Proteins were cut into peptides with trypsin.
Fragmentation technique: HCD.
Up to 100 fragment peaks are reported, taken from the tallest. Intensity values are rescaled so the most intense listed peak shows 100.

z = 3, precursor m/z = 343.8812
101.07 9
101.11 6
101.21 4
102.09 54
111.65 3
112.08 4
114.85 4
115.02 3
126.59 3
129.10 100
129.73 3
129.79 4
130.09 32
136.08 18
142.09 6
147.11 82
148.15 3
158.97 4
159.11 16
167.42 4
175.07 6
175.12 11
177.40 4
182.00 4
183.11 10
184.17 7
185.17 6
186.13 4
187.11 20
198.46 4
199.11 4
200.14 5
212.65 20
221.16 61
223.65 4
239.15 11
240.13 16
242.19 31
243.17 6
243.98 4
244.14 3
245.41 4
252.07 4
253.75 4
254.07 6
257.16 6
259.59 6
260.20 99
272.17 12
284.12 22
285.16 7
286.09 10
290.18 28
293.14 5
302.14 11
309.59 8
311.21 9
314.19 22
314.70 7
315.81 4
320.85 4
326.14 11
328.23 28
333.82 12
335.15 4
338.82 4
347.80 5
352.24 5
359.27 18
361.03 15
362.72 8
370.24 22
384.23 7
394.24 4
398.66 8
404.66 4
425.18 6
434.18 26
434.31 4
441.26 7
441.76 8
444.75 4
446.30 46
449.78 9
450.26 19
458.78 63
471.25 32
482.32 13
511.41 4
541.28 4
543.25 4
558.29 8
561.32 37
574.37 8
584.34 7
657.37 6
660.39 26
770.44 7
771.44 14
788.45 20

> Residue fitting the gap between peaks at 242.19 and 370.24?
The step is 128.05; glutamine (Q) has residue mass 128.06 and matches it.

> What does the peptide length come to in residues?
Residue count: 9.

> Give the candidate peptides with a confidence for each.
{"IKQVDSVLK": 0.99}

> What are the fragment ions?
mz,ion
147.11,y1 +K
260.20,y2 +L
359.27,y3 +V
446.30,y4 +S
223.65,y4++
561.32,y5 +D
660.39,y6 +V
788.45,y7 +Q
458.78,y8++ +K
242.19,b2 +IK
370.24,b3 +Q
584.34,b5 +VD
770.44,b7 +SV
129.10,y1-H2O
130.09,y1-NH3
243.17,y2-NH3
449.78,y8-H2O++
450.26,y8-NH3++
352.24,b3-H2O
284.12,VDS-H2O internal
302.14,VDS internal
471.25,KQVD internal
101.07,immonium Q
101.11,immonium K

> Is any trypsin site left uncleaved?
Yes: after K2 (1 in all).